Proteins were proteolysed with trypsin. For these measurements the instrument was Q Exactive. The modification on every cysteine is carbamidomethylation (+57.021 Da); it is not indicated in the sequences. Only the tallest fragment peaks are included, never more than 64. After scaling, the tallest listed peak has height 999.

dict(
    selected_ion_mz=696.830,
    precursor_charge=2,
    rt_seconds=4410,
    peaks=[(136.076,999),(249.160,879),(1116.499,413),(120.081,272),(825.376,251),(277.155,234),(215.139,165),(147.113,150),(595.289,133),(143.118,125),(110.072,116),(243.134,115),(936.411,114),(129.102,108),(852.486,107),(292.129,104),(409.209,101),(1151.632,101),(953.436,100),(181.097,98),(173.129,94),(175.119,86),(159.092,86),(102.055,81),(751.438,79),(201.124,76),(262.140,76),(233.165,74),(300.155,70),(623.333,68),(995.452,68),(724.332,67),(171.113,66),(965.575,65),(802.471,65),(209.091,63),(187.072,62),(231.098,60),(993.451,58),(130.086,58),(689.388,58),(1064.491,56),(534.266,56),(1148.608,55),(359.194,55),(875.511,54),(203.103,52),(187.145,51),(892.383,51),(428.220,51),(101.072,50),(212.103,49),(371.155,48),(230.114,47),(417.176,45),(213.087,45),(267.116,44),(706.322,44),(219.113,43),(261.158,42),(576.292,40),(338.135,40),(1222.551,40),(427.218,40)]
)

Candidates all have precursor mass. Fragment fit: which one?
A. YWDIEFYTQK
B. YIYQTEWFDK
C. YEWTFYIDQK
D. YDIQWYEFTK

Answer: B

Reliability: 99%
Assigned peaks: 147.113 y(1), 262.140 y(2), 409.209 y(3), 595.289 y(4), 724.332 y(5), 825.376 y(6), 953.436 y(7), 1116.499 y(8), 277.155 b(2), 129.102 y(1)-H2O, 130.086 y(1)-NH3, 706.322 y(5)-H2O, 936.411 y(7)-NH3, 249.160 a(2), 203.103 internal TE-CO, 212.103 internal QT-H2O, 213.087 internal TE-H2O, 230.114 internal QT, 231.098 internal TE, 292.129 internal YQ, 417.176 internal TEW, 101.072 Q immonium, 102.055 E immonium, 120.081 F immonium, 136.076 Y immonium, 159.092 W immonium